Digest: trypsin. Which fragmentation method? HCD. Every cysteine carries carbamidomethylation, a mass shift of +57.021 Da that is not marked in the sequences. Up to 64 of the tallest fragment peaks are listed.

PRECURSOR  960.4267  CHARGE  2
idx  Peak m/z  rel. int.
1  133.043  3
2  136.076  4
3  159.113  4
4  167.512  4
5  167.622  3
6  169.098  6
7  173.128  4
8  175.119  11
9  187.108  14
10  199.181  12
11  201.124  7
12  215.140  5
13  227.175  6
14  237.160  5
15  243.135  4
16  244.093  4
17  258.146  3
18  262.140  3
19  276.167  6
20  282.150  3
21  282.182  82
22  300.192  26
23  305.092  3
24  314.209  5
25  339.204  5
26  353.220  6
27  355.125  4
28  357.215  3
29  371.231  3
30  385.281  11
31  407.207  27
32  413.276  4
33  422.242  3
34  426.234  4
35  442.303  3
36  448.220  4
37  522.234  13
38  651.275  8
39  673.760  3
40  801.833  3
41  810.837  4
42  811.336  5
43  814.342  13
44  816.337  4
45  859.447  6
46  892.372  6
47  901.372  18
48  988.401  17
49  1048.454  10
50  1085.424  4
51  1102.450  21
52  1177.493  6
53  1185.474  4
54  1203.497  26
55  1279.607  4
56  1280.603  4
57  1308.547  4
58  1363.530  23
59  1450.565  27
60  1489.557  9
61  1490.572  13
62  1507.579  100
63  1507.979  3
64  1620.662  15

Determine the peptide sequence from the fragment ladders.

Neutral mass 1918.839 Da (precursor m/z 960.4267, 2+).

y ions read from the C-terminal end; the starting point is water plus a proton (19.018):
y1 175.119: +156.101 = R
y2 276.167: +101.048 = T
y3 407.207: +131.040 = M
y4 522.234: +115.027 = D
y5 651.275: +129.041 = E
y6 814.342: +163.067 = Y
y7 901.372: +87.030 = S
y8 988.401: +87.029 = S
y9 1102.450: +114.049 = N
y10 1203.497: +101.047 = T
y11 1363.530: +160.033 = C(+57.02)
y12 1450.565: +87.035 = S
y13 1507.579: +57.014 = G
y14 1620.662: +113.083 = L/I
Remaining mass between the last y ion and MH+: 299.18 = unidentified residues

Stepping through the b ions from the N-terminus, beginning from a proton (1.007):
b2 187.108: +186.101 = a gap consistent with S + V
b3 300.192: +113.084 = L/I
b4 413.276: +113.084 = L/I

The steps fix <gap 186.101>LLGSCTNSSYEDMTR, where a mass stands for residues that they leave open. Read L as L or I.

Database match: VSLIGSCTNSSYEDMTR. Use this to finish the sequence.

186.101: VS, 186.100 by calculation
Peptide mass: 1918.840 Da (calculated).

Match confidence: firm
Marked peaks: {"175.119": "y_1+", "276.167": "y_2+", "407.207": "y_3+", "522.234": "y_4+", "651.275": "y_5+", "814.342": "y_6+", "901.372": "y_7+", "988.401": "y_8+", "1102.450": "y_9+", "1203.497": "y_10+", "1363.530": "y_11+", "1450.565": "y_12+", "1507.579": "y_13+", "1620.662": "y_14+", "810.837": "y_14++", "187.108": "b_2+", "300.192": "b_3+", "413.276": "b_4+", "1085.424": "y_9-NH3+", "1185.474": "y_10-H2O+", "673.760": "y_11-NH3++", "1489.557": "y_13-H2O+", "801.833": "y_14-H2O++", "169.098": "b_2-H2O+", "282.182": "b_3-H2O+", "159.113": "a_2+", "385.281": "a_4+", "173.128": "internal SL-CO", "199.181": "internal LI-CO", "201.124": "internal SL", "227.175": "internal LI", "258.146": "internal IGS", "305.092": "internal GSC", "314.209": "internal SLI", "371.231": "internal SLIG", "133.043": "Imm-C(cam)", "136.076": "Imm-Y", "811.336": "y_14++ iso1", "1490.572": "y_13-H2O+ iso1"}
Likely interfering peptide: LEQDQMEGVDEAEWDK (2+, m/z 961.41): b_2+ 243.135, y_2+ 262.140, y_3+ 448.220, y_7+ 892.372, y_9+ 1048.454, y_11+ 1308.547